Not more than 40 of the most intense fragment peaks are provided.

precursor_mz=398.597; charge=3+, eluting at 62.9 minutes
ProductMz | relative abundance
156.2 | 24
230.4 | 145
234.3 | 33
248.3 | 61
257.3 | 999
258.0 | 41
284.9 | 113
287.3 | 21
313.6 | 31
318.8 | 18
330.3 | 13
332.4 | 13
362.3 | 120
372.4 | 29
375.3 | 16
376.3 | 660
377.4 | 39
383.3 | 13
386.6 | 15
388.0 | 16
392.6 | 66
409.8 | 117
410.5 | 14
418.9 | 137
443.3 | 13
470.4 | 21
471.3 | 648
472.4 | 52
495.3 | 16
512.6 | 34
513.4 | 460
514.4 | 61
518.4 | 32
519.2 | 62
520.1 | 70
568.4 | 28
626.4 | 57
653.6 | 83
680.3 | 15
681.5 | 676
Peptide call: [TMT6plex]-GLAPLHK[TMT6plex], secure, 99%
Mods: a TMT 6/10/11-plex tag on the N-terminus and a TMT 6/10/11-plex tag on K7; Bonds covered: 5 of 6; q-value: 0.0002; Protein: Coronin (PAPYR_8225, A0ABQ8UB24); Measured neutral mass: 1192.769 Da
Fragment matches: 257.3 y2++ | 681.5 b5+ | 376.3 y1+ | 471.3 b3+ | 513.4 y2+ | 362.3 y4++ | 409.8 b6++ | 284.9 b4++ | 514.4 y2+ isotope | 626.4 y3+ | 472.4 b3+ isotope | 377.4 y1+ isotope | 568.4 b4+ | 287.3 b1+

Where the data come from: Organism(s): Paratrimastix pyriformis. Sample conditions: material: cells; tmt channels: differential centrifugation subcellular fractions (LOPIT). Digestion: trypsin. The peptide ions were fragmented by CID; the mass spectrometer was Orbitrap Fusion. Fragment masses are of low resolution, good to about 0.5 m/z.